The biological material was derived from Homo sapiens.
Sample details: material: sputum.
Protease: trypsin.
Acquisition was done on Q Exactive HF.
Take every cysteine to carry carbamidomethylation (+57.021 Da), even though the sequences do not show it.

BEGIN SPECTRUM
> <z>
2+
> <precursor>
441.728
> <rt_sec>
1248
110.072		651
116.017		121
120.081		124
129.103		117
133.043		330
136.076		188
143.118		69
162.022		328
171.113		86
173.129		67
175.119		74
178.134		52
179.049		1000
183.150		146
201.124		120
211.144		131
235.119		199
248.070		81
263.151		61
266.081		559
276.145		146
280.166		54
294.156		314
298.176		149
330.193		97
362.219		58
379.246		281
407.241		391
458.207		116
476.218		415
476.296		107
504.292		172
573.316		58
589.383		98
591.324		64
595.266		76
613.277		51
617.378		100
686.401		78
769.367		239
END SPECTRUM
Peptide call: LGVHPLSC 99%
Mods: only the fixed ones | Elemental formula: C38H63N11O11S | Theoretical neutral mass: 881.4429 Da | Intensity explained: 80% | Bonds covered: 7 of 7 | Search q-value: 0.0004 | Source protein: L-lactate dehydrogenase A chain (LDHA, P00338) | Protein positions: 178-185 | Species: Homo sapiens | Cleavage: one end was not made by the enzyme
Matched peaks:
  110.072 imm(H)
  133.043 imm(C(cam))
  143.118 a2+
  171.113 b2+
  173.129 internal LS-CO
  179.049 y1+
  183.150 internal PL-CO
  201.124 internal LS
  211.144 internal PL
  235.119 internal HP
  248.070 y2-H2O+
  266.081 y2+
  280.166 internal PLS-H2O
  294.156 internal GVH
  298.176 internal PLS
  379.246 a4+
  407.241 b4+
  458.207 y4-H2O+
  476.218 y4+
  476.296 a5+
  504.292 b5+
  589.383 a6+
  595.266 y5-H2O+
  613.277 y5+
  617.378 b6+
  686.401 b7-H2O+
  769.367 y7+